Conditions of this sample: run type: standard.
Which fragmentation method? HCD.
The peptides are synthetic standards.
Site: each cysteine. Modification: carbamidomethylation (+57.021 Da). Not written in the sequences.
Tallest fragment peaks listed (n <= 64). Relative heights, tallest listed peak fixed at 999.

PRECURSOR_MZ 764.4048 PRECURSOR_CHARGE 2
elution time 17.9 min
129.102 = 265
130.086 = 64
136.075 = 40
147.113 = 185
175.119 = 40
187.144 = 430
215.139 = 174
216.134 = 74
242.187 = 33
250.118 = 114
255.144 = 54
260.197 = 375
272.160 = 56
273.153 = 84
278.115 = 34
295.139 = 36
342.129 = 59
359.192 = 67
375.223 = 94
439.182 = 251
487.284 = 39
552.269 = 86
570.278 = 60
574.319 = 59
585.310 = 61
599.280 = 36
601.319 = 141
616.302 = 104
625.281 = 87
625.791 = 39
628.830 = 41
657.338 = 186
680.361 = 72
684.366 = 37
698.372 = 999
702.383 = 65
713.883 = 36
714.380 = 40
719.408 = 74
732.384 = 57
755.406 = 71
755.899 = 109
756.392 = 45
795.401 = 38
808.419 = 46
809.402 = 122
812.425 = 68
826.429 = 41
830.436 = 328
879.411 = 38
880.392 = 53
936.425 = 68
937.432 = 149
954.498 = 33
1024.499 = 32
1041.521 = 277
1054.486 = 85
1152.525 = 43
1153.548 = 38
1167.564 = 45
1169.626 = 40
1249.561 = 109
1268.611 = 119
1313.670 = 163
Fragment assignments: 147.113 -> y1 +K; 260.197 -> y2 +I; 375.223 -> y3 +D; 601.319 -> y5 +PE; 698.372 -> y6 +P; 826.429 -> y7 +Q; 1041.521 -> y9 +SQ; 1169.626 -> y10 +K; 585.310 -> y10²⁺; 628.830 -> y11²⁺ +S; 1313.670 -> y12 +G; 657.338 -> y12²⁺; 713.883 -> y13²⁺ +L; 215.139 -> b2 +TL; 272.160 -> b3 +G; 359.192 -> b4 +S; 487.284 -> b5 +K; 574.319 -> b6 +S; 702.383 -> b7 +Q; 830.436 -> b8 +Q; 1268.611 -> b12; 129.102 -> y1-H2O; 130.086 -> y1-NH3; 242.187 -> y2-H2O; 680.361 -> y6-H2O; 808.419 -> y7-H2O; 809.402 -> y7-NH3; 1024.499 -> y9-NH3; 684.366 -> b7-H2O; 812.425 -> b8-H2O; 187.144 -> a2; 755.406 -> prec-H2O²⁺; 216.134 -> internal SK; 255.144 -> internal GSK-H2O; 273.153 -> internal GSK; 342.129 -> internal PED; 439.182 -> internal PPED; 552.269 -> internal PPEDI; 714.380 -> y13²⁺ iso1
Putative IDs:
1. TLGSKSQQPPEDIK - confident, 99%
Modified residues: none; Calculated mass: 1526.7940 Da; Precursor error: +0.7 ppm; Matched intensity: 78%